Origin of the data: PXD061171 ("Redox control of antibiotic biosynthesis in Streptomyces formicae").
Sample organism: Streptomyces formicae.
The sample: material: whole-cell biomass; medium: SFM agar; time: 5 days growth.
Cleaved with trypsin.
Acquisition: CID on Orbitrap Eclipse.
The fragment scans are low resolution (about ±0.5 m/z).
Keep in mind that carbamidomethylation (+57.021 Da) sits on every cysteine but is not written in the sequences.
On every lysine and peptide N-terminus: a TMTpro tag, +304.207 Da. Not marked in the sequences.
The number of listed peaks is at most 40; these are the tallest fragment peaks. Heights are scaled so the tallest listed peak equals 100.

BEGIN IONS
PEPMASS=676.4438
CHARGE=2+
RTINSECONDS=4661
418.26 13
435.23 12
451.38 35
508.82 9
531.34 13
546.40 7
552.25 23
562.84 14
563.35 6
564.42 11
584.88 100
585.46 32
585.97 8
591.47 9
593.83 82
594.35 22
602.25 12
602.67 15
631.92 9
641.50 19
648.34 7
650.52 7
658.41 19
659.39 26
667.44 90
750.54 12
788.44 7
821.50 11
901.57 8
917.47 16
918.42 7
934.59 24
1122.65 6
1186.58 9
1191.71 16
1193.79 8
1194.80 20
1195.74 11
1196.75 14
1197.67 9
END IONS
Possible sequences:
- LLAGELK (high)
PTMs: only the fixed ones; Formula: C50[13C]14H112N10[15N]4O16; Error: -0.1 ppm; Bond coverage: 6 of 6; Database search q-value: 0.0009; Neutral mass: 1350.873 Da
Fragment assignments: y1 = 451.38; y2 = 564.42; y4 = 750.54; y5 = 821.50; y6 = 934.59; b1 = 418.26; b2 = 531.34; b4 = 659.39; b5 = 788.44; b6 = 901.57; y2-H2O = 546.40; b4-H2O = 641.50; precursor-H2O^2+ = 667.44